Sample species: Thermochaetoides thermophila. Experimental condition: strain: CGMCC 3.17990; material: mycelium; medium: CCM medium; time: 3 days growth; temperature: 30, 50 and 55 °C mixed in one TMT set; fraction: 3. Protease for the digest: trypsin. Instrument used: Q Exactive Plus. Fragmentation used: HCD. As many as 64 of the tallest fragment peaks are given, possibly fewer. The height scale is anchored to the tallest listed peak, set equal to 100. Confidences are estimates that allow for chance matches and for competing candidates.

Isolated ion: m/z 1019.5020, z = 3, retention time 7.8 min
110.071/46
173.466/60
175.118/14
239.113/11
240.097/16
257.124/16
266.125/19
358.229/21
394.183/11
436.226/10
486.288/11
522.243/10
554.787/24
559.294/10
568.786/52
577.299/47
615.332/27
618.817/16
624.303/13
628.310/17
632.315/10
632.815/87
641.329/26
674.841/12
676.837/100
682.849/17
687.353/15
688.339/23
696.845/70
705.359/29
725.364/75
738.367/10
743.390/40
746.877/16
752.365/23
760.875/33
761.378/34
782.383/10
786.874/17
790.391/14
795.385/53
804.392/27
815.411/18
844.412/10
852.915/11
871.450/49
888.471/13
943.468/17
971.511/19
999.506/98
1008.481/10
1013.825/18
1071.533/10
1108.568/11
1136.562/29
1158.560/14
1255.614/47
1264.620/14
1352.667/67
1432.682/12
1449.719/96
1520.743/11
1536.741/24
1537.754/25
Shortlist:
1. (tmt)-QQEQQQHQQQSPPPSQQQQQQQR: 99%
Modifications: a TMT 6/10/11-plex tag on the N-terminus
Share of listed intensity explained: 78%
Protein: Mitochondrial respiratory chain complexes assembly protein rca1-like protein (CTHT_0029080, G0S820)
Residues: 231-253
Precursor neutral mass: 3055.484 Da
Explained peaks: 110.07: imm. H, 175.12: y1, 257.12: internal QQ, 266.13: internal QH, 358.23: b1, 394.18: internal QQH, 486.29: b2, 522.24: internal QQQH, 559.29: y4, 568.79: b7++, 615.33: b3, 624.30: b8-NH3++, 628.31: y10++, 632.82: b8++, 676.84: y11++, 687.35: y5, 696.85: b9++, 725.36: y12++, 743.39: b4, 752.37: b10-NH3++, 760.88: b10++, 761.38: b10++ M+1, 795.39: b11-H2O++, 804.39: b11++, 815.41: y6, 852.92: b12++, 871.45: b5, 943.47: y7, 971.51: a6, 999.51: b6, 1013.83: precursor-NH3+++, 1071.53: y8, 1108.57: a7, 1136.56: b7, 1158.56: y9, 1255.61: y10, 1264.62: b8, 1352.67: y11, 1432.68: y12-NH3, 1449.72: y12, 1520.74: b10, 1536.74: y13, 1537.75: y13 M+1